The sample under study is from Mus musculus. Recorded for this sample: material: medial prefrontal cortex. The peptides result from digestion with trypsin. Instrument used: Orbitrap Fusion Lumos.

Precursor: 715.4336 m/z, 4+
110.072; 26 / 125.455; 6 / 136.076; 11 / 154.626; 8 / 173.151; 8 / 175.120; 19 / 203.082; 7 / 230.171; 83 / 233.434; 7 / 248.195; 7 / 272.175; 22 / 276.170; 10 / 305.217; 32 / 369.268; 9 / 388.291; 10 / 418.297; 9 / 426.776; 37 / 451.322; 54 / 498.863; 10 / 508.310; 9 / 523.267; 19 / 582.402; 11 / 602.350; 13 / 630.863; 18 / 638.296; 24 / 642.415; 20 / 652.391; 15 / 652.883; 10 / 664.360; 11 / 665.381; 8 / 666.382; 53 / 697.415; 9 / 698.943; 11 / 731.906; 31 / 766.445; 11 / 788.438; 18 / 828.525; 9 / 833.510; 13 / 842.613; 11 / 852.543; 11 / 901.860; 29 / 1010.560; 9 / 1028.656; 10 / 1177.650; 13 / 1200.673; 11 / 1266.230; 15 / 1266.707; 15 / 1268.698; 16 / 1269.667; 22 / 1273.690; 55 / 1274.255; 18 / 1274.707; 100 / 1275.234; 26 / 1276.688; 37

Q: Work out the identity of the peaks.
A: 451.322 = y1 +K[TMTpro], 498.863 = y3^2+ +LK[TMTpro], 642.415 = y6^2+ +TGE, 698.943 = y7^2+ +L, 369.268 = b1^2+ +[TMTpro]-K[TMTpro], 852.543 = b2 +D, 426.776 = b2^2+, 508.310 = b3^2+ +Y, 602.350 = b5^2+ +TS, 630.863 = b6^2+ +G, 666.382 = b7^2+ +A, 731.906 = b8^2+ +M, 788.438 = b9^2+ +L, 136.076 = imm Y, 305.217 = cleaved tag

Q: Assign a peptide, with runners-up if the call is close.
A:
* [TMTpro]-K[TMTpro]DYTSGAMLTGELK[TMTpro]K[TMTpro] (90%)

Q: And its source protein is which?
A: Tryptophan--tRNA ligase, cytoplasmic (Wars1, P32921), residues 422 to 436.